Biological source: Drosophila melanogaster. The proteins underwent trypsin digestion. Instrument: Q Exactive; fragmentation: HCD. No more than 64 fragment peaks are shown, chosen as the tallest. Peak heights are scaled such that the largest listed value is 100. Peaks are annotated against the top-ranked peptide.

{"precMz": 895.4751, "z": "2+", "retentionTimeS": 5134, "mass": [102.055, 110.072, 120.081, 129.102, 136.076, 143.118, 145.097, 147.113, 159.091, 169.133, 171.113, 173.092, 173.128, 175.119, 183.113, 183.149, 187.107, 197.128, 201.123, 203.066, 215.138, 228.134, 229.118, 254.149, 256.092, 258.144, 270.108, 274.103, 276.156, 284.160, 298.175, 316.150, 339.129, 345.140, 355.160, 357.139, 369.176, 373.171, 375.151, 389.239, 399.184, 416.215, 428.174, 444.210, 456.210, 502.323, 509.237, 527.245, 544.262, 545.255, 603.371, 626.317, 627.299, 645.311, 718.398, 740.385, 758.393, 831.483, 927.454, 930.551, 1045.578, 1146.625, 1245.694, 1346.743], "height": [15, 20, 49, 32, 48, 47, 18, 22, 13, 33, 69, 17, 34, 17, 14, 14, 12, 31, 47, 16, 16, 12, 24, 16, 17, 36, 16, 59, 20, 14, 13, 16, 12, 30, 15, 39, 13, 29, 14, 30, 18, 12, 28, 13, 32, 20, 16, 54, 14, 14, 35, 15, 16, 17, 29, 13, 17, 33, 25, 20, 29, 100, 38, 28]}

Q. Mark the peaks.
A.
102.06,imm. E
129.10,y1-H2O
143.12,a2
145.10,AT-CO internal
147.11,y1
171.11,b2
173.09,AT internal
173.13,TV-CO internal
183.11,TV-H2O internal
197.13,TL-H2O internal
201.12,TV internal
203.07,SD internal
215.14,TL internal
229.12,ID internal
256.09,ASD-H2O internal
258.14,b3
274.10,ASD internal
276.16,y2
316.15,VTD internal
345.14,ASDA internal
355.16,b4-H2O
373.17,b4
375.15,SDAT internal
389.24,y3
416.22,a5
444.21,b5
502.32,y4
527.25,b6-H2O
545.26,b6
603.37,y5
626.32,b7-H2O
718.40,y6
758.39,y14-NH3^2
831.48,y7
930.55,y8
1045.58,y9
1146.63,y10
1245.69,y11
1346.74,y12

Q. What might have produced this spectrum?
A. VASDATVTDVIDTLIEK
How sure: confident, 99%
Other possibilities: nothing close

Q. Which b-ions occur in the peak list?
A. b2, b3, b4, b5 and b6.